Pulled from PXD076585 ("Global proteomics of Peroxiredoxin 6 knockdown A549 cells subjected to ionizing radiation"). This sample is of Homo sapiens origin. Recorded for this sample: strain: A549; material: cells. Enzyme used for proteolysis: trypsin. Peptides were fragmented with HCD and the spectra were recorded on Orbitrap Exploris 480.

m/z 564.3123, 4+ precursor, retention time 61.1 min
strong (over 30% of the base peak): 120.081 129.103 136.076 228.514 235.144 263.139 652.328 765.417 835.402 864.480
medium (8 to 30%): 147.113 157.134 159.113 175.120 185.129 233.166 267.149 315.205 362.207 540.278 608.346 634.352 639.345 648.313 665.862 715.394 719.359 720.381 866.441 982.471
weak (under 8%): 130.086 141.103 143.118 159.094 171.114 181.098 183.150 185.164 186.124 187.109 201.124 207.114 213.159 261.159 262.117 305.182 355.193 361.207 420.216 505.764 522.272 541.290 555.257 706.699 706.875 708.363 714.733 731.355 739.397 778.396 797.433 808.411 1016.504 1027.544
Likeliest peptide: [Carbamidomethyl]-VPTANVSVVDLTC[Carbamidomethyl]RLEKPAK
Estimated confidence: 0.35
Also possible: anything else 0.65
Peak identities: a1 (129.103), y1-NH3 (130.086), y1 (147.113), y2-NH3 (201.124), y3 (315.205), b3 (355.193), b5-H2O (522.272), b5 (540.278), y10²⁺ (608.346), b6 (639.345), y11²⁺ (665.862), y12-NH3²⁺ (706.875), b7-H2O (708.363), y12²⁺ (715.394), b8-NH3 (808.411)